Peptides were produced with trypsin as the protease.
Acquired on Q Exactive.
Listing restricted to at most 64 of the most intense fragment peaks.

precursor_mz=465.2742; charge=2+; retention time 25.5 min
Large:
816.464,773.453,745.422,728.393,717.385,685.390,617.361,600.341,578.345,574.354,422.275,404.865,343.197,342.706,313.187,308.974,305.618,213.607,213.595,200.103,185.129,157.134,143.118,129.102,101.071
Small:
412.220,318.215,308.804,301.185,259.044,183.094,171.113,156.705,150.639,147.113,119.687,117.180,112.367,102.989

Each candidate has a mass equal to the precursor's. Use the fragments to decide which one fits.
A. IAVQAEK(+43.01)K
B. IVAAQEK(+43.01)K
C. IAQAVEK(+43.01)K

C (IAQAVEK(+43.01)K).

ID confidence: highly likely, 90%
Peaks accounted for:
- immonium Q, 101.071
- y1-H2O, 129.102
- y1, 147.113
- a2, 157.134
- b2, 185.129
- y2-NH3, 301.185
- b3, 313.187
- y2, 318.215
- y5-NH3, 600.341
- y5, 617.361
- y6-NH3, 728.393
- y6, 745.422
- y7, 816.464